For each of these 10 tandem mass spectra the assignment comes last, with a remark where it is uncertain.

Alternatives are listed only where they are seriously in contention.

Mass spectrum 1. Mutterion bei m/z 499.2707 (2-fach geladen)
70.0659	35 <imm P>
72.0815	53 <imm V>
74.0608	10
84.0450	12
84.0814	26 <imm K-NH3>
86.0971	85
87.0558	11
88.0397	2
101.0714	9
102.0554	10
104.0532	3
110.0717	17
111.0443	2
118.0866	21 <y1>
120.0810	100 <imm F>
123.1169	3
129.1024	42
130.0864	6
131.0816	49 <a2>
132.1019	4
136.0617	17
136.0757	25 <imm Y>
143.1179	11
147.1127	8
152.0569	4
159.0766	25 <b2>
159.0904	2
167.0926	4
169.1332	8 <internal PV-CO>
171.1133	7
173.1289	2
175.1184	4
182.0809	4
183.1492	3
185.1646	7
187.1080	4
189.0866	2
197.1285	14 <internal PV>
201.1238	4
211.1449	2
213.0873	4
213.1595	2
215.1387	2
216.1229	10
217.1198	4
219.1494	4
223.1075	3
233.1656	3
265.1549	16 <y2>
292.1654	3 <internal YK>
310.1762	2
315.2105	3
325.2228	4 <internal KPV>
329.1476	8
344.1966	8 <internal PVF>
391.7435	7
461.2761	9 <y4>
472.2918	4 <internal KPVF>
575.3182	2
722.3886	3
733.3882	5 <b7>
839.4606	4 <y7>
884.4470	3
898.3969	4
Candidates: {"SASYKPVFV": "30%"}

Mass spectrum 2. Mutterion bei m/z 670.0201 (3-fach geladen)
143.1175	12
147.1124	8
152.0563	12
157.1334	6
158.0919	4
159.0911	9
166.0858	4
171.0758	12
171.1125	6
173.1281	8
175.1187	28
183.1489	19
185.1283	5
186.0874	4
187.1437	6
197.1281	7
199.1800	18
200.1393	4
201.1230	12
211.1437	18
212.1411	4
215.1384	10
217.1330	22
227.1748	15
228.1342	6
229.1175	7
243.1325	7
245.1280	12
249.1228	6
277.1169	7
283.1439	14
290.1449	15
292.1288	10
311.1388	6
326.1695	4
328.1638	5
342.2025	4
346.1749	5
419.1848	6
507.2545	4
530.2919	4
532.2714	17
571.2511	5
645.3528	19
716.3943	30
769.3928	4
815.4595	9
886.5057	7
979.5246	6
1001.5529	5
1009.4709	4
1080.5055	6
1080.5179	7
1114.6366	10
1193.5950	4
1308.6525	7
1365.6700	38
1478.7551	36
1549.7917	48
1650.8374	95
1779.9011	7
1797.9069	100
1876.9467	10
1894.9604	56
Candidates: unassigned

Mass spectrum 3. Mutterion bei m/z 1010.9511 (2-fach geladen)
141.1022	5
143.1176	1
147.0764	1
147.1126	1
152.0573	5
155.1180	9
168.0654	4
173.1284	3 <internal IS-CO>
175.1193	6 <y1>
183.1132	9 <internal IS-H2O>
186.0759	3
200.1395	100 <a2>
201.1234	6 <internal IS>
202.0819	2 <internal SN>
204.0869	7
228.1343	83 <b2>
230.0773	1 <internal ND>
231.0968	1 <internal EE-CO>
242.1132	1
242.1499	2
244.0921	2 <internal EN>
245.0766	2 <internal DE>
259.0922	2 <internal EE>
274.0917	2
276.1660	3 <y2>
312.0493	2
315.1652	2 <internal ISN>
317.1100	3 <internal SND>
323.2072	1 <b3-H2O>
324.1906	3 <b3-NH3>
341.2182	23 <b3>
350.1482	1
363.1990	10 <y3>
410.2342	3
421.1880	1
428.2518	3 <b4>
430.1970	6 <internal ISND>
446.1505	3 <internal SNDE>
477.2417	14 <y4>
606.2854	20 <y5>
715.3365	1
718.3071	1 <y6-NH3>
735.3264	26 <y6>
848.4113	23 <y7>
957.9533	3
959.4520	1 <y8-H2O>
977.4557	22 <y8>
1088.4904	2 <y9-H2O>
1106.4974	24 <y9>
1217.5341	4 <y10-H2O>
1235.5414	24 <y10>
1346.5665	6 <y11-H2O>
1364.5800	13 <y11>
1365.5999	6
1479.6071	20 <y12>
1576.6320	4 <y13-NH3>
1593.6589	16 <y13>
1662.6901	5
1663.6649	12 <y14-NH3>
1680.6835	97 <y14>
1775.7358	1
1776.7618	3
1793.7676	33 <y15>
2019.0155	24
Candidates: {"NIISNDEEEELEENSTR": "99%"}
PTMs: none
Molecular formula: C80H129N23O38
Monoisotopic mass: 2019.8869 Da
Protein match: General vesicular transport factor p115 (Uso1, Q9Z1Z0)

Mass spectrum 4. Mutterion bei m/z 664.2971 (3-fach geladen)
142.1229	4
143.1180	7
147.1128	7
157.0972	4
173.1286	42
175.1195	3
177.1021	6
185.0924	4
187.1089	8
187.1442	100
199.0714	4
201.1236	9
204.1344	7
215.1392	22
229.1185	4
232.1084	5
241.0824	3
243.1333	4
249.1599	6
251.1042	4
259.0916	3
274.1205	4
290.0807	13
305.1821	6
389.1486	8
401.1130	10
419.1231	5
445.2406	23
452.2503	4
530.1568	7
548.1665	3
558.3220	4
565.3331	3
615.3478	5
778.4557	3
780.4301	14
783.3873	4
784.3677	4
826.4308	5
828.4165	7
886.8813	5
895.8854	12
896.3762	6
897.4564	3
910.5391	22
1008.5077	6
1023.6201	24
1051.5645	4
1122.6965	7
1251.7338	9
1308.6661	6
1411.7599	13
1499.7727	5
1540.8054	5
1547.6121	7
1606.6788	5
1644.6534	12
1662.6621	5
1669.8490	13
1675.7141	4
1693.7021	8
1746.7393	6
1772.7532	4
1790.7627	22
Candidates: unknown

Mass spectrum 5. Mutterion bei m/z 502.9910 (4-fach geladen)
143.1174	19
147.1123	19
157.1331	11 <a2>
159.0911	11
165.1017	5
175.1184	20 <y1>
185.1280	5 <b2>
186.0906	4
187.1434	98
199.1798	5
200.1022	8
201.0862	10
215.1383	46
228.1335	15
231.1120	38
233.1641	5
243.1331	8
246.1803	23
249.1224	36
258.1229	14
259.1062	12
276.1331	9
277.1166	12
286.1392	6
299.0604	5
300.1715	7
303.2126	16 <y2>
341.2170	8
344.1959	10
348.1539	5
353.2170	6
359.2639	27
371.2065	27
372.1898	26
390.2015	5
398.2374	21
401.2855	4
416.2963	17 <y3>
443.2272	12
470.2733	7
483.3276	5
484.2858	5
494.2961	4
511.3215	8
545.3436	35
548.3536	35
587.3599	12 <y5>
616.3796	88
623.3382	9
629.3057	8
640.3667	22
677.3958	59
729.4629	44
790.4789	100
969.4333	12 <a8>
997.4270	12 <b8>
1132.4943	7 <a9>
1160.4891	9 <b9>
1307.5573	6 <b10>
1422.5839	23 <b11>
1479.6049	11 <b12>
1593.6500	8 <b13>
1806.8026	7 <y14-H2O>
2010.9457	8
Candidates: {"ALEQFLQEYFDGNLKR plus a calcium ion in place of two protons (+37.947 Da), site not determined": "40%"}

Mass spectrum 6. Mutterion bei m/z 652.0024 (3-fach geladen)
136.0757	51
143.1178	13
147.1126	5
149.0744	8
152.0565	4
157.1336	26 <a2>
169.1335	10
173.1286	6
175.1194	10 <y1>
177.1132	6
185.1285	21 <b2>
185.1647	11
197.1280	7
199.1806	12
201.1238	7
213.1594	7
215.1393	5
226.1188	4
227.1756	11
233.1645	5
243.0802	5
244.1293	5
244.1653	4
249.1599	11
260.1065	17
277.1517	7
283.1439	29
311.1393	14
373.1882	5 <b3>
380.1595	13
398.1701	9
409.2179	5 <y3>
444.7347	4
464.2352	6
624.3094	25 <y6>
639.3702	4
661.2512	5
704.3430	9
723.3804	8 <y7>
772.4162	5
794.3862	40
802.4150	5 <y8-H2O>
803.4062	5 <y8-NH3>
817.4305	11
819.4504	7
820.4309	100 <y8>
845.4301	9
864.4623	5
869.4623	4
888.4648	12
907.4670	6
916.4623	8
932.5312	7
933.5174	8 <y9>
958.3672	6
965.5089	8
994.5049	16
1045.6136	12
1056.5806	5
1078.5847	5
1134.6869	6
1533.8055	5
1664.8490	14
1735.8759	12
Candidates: {"LAM[Carbamidomethyl]QEFMILPVGASSFR": "25%", "LAMQEFM[Carbamidomethyl]ILPVGASSFR": "5%", "[Carbamidomethyl]-LAMQEFMILPVGASSFR": "5%"}
Localization is not certain.

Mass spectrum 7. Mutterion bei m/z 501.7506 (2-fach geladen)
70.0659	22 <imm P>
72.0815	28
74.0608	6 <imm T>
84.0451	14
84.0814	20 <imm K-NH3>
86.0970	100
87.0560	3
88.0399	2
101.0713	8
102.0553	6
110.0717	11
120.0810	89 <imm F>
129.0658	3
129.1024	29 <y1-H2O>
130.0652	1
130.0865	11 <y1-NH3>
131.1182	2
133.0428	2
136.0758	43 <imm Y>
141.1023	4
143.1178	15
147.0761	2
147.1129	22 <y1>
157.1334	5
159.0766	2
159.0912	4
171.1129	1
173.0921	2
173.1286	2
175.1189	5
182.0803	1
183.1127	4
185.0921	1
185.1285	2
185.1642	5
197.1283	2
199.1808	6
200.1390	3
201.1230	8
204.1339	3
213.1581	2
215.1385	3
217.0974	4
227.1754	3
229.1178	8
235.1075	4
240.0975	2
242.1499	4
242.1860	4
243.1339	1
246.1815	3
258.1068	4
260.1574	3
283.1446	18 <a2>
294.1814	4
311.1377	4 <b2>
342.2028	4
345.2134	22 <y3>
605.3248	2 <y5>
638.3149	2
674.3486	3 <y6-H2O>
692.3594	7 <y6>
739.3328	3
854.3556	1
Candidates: {"FYSPYPTK": "50%"}

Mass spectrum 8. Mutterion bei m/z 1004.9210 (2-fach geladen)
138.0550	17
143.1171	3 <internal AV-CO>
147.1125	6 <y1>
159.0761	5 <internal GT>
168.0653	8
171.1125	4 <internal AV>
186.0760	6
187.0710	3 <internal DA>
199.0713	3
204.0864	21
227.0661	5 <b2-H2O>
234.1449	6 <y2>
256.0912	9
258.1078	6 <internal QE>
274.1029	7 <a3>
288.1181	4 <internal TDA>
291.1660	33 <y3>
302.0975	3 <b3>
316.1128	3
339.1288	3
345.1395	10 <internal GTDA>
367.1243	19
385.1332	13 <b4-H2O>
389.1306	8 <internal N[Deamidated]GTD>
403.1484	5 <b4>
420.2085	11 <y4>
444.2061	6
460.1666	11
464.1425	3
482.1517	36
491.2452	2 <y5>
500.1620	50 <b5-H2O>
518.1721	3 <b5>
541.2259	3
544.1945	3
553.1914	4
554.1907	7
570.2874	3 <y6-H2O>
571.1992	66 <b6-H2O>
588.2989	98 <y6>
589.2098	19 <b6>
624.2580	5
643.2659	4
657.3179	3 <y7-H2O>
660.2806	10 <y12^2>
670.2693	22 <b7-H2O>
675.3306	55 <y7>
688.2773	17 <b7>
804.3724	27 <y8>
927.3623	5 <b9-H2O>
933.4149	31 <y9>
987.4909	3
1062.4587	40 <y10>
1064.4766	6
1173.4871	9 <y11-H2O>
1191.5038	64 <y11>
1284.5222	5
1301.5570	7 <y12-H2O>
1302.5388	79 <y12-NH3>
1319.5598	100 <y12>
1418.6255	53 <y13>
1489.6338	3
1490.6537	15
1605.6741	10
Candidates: {"EN[Deamidated]GTDAVQEEEESPAEGSK isolated at M+2": "90%"}
PTMs: deamidation on N2
Molecular formula: C79H123N21O40
Monoisotopic mass: 2005.8236 Da
Protein match: Hypoxia up-regulated protein 1 (Hyou1, Q9JKR6)

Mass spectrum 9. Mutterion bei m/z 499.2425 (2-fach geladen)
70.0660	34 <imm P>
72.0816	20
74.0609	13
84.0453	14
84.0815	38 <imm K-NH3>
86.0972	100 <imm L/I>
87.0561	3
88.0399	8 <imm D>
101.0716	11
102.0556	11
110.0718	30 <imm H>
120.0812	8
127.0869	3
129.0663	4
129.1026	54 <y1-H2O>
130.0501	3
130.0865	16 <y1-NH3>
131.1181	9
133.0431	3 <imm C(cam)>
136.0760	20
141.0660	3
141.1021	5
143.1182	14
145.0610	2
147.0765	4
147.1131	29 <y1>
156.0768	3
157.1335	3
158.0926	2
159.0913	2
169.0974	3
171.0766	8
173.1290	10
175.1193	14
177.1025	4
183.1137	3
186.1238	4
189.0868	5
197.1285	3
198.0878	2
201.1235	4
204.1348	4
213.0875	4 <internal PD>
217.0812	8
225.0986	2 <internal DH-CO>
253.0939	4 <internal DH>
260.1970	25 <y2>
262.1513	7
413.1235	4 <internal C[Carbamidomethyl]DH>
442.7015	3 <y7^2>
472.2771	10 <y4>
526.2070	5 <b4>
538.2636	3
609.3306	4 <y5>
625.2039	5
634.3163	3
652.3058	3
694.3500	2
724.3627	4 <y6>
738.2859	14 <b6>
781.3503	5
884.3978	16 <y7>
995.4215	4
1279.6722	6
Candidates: {"IC[Carbamidomethyl]DHPDIK": "99%"}
PTMs: carbamidomethylation on C2
Molecular formula: C42H68N12O14S
Monoisotopic mass: 996.4699 Da
Protein match: Methylmalonate-semialdehyde/malonate-semialdehyde dehydrogenase [acylating], mitochondrial (Aldh6a1, Q9EQ20)

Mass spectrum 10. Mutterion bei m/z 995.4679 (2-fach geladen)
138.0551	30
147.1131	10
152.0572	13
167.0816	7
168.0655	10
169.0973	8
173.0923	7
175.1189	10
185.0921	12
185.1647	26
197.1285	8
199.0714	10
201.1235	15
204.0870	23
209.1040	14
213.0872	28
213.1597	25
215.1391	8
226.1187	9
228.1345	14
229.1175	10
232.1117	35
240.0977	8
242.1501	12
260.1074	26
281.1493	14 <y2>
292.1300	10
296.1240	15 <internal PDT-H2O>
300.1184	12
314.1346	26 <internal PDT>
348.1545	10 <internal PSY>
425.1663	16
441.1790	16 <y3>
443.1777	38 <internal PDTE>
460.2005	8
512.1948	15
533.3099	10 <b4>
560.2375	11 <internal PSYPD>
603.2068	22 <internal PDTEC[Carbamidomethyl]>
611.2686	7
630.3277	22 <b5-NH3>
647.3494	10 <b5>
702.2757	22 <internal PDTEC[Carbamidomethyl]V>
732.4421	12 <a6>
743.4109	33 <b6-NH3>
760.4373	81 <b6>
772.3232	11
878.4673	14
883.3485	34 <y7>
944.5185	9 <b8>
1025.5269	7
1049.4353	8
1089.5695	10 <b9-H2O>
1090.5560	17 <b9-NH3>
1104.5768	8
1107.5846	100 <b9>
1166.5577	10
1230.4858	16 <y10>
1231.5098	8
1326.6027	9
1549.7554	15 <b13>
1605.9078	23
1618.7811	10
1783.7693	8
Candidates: {"KYQLNLPSYPDTEC[Carbamidomethyl]VY": "90%"}
PTMs: carbamidomethylation on C14
Molecular formula: C90H132N20O29S
Monoisotopic mass: 1988.9190 Da
Protein match: NAD(P)H-hydrate epimerase (Naxe, Q8K4Z3)

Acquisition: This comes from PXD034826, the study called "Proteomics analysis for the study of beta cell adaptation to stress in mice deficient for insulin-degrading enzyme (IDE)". Sample species: Mus musculus. The sample was digested using trypsin. Tandem mass spectra were obtained on timsTOF. Processing: isotope clusters collapsed and converted to charge 1; other peaks left as measured.